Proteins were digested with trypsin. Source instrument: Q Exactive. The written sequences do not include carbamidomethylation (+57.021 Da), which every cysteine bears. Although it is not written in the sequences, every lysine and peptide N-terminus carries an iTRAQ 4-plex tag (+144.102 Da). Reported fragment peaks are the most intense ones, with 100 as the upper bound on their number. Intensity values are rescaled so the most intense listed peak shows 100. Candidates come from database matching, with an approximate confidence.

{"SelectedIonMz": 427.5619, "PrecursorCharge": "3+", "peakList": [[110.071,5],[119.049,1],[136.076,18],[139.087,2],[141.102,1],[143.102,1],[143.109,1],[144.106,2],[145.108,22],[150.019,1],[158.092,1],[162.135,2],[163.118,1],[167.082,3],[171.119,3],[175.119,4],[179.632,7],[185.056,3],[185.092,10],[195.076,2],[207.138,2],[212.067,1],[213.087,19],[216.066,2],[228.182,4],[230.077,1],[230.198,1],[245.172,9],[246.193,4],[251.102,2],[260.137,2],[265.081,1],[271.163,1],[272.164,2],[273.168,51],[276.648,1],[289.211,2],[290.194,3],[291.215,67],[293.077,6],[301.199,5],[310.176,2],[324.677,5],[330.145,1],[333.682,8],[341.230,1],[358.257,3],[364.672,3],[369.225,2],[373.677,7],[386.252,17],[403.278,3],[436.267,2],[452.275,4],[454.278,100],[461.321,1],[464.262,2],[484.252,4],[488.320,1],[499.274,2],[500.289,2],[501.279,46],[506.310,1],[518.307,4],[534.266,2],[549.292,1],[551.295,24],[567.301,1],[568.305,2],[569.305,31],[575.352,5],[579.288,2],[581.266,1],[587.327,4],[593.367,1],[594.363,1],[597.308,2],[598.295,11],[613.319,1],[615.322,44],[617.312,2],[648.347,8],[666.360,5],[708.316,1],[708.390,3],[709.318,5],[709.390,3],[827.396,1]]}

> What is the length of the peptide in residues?
8 residues in total.

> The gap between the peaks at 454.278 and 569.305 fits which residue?
Observed 115.027, residue mass 115.027, matched to aspartate (D).

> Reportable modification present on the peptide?
No modification to report.

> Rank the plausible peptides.
QIDNPDYK
ID confidence: 99%

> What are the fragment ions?
291.22	y1+
454.28	y2+
569.31	y3+
666.36	y4+
333.68	y4++
273.17	b1+
386.25	b2+
501.28	b3+
615.32	b4+
827.40	b6+
436.27	y2-H2O+
551.30	y3-H2O+
648.35	y4-H2O+
324.68	y4-H2O++
369.23	b2-NH3+
484.25	b3-NH3+
597.31	b4-H2O+
598.30	b4-NH3+
245.17	a1+
358.26	a2+
587.33	a4+
185.09	internal-PD-CO
213.09	internal-PD
230.08	internal-DN
136.08	imm(Y)
145.11	intact tag

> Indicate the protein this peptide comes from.
Calreticulin (Calr, P14211), residues 279 to 286.